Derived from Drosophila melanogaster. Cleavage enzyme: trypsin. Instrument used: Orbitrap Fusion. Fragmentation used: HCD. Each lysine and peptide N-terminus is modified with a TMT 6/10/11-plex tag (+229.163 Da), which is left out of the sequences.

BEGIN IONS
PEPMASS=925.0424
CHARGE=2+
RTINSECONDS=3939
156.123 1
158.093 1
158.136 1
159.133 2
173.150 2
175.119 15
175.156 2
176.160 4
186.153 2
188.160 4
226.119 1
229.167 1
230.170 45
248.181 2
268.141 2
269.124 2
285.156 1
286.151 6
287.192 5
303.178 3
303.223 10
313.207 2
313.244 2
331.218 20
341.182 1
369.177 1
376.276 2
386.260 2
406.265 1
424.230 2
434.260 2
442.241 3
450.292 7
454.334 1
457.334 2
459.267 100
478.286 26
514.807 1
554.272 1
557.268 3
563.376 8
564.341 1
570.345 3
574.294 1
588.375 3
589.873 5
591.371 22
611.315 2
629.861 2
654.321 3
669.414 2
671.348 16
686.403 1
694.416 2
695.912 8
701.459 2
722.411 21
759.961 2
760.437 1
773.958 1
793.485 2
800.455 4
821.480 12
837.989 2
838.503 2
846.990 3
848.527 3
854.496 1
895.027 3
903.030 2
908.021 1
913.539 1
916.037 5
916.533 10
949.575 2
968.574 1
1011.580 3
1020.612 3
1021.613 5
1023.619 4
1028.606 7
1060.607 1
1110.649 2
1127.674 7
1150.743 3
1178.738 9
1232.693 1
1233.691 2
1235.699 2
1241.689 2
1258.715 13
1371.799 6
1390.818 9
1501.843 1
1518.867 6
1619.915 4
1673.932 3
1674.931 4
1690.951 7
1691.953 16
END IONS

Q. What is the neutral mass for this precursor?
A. Subtract 1.00728 from the m/z and multiply the result by 2: 1848.070 Da.

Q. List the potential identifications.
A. TFIMVKPDGVQR
Est. probability: 0.99
Other contenders: none found

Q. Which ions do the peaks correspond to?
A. 158.093 y1-NH3, 175.119 y1, 230.170 whole tag, 285.156 internal-GVQ, 286.151 y2-NH3, 303.178 y2, 303.223 a1, 331.218 b1, 369.177 internal-PDGV, 442.241 y4-NH3, 450.292 a2, 457.334 internal-VK, 459.267 y4, 478.286 b2, 514.807 y7++, 557.268 y5-NH3, 563.376 a3, 564.341 y8++, 570.345 internal-KPD, 574.294 y5, 588.375 internal-MVK, 589.873 b6++, 591.371 b3, 629.861 y9++, 654.321 y6-NH3, 669.414 internal-VKPD, 671.348 y6, 686.403 y10++, 694.416 a4, 695.912 b8++, 701.459 internal-IMVK, 722.411 b4, 773.958 b10++, 793.485 a5, 821.480 b5, 837.989 b11++, 916.037 prec-H2O++, 916.533 prec-NH3++, 1011.580 y7-NH3, 1028.606 y7, 1110.649 y8-NH3, 1127.674 y8, 1150.743 a6, 1178.738 b6, 1241.689 y9-NH3, 1258.715 y9, 1371.799 y10, 1390.818 b8, 1501.843 y11-NH3, 1518.867 y11